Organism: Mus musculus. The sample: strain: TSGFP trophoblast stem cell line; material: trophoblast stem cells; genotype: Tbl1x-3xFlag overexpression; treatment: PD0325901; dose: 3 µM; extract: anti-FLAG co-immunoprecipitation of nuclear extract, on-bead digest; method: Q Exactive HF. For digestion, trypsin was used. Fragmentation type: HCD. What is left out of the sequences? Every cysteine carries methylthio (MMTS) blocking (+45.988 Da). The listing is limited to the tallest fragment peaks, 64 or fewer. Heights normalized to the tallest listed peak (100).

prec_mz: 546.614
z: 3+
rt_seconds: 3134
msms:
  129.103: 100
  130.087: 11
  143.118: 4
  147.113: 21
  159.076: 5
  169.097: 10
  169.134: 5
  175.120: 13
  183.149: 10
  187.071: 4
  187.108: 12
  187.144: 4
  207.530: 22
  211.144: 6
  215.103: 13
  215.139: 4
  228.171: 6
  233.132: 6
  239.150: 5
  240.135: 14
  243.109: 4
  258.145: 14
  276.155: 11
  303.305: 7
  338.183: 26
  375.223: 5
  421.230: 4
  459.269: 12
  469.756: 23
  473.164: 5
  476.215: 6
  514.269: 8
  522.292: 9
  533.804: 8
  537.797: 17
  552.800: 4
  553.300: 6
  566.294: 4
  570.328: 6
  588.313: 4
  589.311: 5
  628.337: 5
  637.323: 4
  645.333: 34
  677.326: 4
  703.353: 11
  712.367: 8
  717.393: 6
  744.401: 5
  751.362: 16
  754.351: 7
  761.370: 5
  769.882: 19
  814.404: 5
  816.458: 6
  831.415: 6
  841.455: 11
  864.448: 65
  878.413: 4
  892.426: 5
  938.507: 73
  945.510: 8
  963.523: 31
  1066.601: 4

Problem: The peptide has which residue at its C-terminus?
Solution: Arginine, i.e. R.

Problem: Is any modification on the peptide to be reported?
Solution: No, there is none to report.

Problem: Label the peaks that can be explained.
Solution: 175.120 = y1 +R, 459.269 = y4 +GLN, 588.313 = y5 +E, 645.333 = y6 +G, 744.401 = y7 +V, 841.455 = y8 +P, 421.230 = y8++, 938.507 = y9 +P, 469.756 = y9++, 1066.601 = y10 +K, 533.804 = y10++, 712.367 = y13++ +DNQ, 769.882 = y14++ +D, 215.103 = b2 +VD, 761.370 = y14-NH3++, 187.108 = a2, 473.164 = int(DDNQ), 553.300 = int(PVGEGL)

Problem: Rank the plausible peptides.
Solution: VDDNQKPPVGEGLNR (99%)

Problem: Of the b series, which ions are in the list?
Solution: b2.

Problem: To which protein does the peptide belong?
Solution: Nuclear pore complex protein Nup98-Nup96 (Nup98, Q6PFD9), residues 803 to 817.

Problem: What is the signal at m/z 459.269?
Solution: The peak at m/z 459.269 comes from y4, that is, the last 4 residues (GLNR), charge 1+.